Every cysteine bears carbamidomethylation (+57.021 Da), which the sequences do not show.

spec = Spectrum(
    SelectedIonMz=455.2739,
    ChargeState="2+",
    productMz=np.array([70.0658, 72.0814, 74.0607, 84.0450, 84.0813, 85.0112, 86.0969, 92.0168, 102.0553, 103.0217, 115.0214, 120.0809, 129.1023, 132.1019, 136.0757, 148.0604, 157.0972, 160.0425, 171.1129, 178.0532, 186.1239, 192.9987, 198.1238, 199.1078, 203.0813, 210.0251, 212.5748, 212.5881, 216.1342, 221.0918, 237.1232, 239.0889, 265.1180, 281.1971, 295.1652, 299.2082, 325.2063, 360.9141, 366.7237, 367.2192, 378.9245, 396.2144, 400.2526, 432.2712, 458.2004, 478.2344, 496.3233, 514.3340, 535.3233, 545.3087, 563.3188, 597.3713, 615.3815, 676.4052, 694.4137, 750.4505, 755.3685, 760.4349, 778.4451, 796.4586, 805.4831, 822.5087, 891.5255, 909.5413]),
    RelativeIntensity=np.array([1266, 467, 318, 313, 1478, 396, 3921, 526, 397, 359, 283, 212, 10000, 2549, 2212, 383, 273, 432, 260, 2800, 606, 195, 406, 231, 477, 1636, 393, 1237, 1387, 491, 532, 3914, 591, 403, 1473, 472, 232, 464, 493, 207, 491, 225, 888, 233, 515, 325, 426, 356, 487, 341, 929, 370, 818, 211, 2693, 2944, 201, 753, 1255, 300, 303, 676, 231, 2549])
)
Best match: SKGKITYL
Probability correct: 99%
Mods: none
Formula: C42H72N10O12
Backbone bonds with an ion: 5 of 7
Protein: Glutamyl endopeptidase (sspA, P0C1U8)
Position in protein: 214-221
Protein's organism: Staphylococcus aureus
Measured neutral mass: 908.533 Da
Fragment annotation:
imm L/I: 86.0969
a_7: 750.4505
y_6: 694.4137
y_1: 132.1019
p: 909.5413
imm Y: 136.0757
imm K-NH3: 84.0813
y_2: 295.1652
b_2: 216.1342
b_7: 778.4451
internal-GKIT: 400.2526
b_6: 615.3815
b_7-H2O: 760.4349
y_7: 822.5087
internal-GKI: 299.2082
b_5-H2O: 496.3233
b_2-H2O: 198.1238
b_6-H2O: 597.3713
b_5: 514.3340
imm T: 74.0607
y_7-NH3: 805.4831
b_2-NH3: 199.1078
y_3: 396.2144
y_6-H2O: 676.4052

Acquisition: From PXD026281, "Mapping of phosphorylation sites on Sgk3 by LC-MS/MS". Sample species: Homo sapiens. The study maps phosphorylation sites on recombinant human Sgk3 kinase purified from two expression hosts, insect Sf9 cells and human HEK 293T cells, to check stimulation loop, turn motif and hydrophobic motif phosphorylation. Each purified protein was digested with GluC and analysed by LC-MS/MS. Recorded for this sample: strain: Sf9 insect cells (expression host); material: purified recombinant Sgk3 protein; extract: GluC digest. The protein sample was treated with Glu-C for digestion. Acquisition instrument: Q Exactive. Note that fragments of known charge are reported as if singly charged.